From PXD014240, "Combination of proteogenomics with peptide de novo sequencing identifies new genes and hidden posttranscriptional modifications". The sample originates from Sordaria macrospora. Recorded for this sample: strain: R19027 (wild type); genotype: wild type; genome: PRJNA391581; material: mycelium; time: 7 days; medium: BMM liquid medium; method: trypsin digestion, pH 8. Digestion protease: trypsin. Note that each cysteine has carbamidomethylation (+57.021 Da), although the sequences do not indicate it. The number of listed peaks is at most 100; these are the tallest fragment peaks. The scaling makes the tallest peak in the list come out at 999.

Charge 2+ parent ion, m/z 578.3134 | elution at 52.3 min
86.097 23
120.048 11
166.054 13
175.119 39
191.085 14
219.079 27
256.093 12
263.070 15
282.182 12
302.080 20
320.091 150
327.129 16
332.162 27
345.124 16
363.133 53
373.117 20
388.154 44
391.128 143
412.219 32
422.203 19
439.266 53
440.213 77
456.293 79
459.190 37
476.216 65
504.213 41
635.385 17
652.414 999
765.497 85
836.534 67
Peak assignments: 652.414 y6, 320.091 b3, 391.128 b4, 765.497 y7, 456.293 y4, 440.213 b5-CH4SO, 836.534 y8, 476.216 a5, 363.133 a4, 439.266 y4-NH3, 504.213 b5, 175.119 y1, 332.162 M(ox)AL internal, 219.079 M(ox)A internal, 86.097 Imm-L/I, 302.080 b3-H2O, 373.117 b4-H2O, 635.385 y6-NH3, 327.129 b4-CH4SO, 263.070 DM(ox) internal, 191.085 M(ox)A-CO internal, 282.182 ALP internal, 256.093 b3-CH4SO
Peptide candidates:
#1 GDM(ox)ALPVPALR [confident, 99%]
Molecular formula: C50H86N14O15S | Explained intensity: 92% | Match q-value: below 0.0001 | Protein's organism: Sordaria macrospora | Precursor neutral mass: 1154.612 Da